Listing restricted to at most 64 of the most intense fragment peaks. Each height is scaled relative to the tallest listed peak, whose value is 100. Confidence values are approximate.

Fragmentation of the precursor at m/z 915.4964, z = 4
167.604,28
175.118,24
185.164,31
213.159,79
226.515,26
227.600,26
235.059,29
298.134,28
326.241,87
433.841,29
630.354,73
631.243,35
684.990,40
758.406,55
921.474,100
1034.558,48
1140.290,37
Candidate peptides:
  LVIVPESIAGSPDDLHALLVSEGVNVLYQTPSAVR - 0.60
Measured neutral mass: 3657.956 Da
Annotated peaks: y1 +R = 175.118 | y6 = 630.354 | y7 +Q = 758.406 | y8 +Y = 921.474 | y9 +L = 1034.558 | b2 +LV = 213.159 | b3 +I = 326.241 | a2 = 185.164

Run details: The sample analysed here came from Mycolicibacterium smegmatis. FLAG pull-downs were used to find interaction partners of the essential transcription factor CarD and of ApeB in Mycobacterium smegmatis. Eluates from CarD-FLAG, ApeB-FLAG and untagged wild-type strains were analysed at exponential and stationary growth phase, one run each. Conditions of this sample: material: cells; genotype: CarD-FLAG; treatment: anhydrotetracycline induction; dose: 1 ng/mL anhydrotetracycline; time: exponential phase (6 h); medium: Middlebrook 7H9 with 0.2% glycerol and 0.05% Tween 80; extract: anti-FLAG immunoprecipitation eluate. Digest: trypsin. Setup: Orbitrap Fusion Lumos, HCD.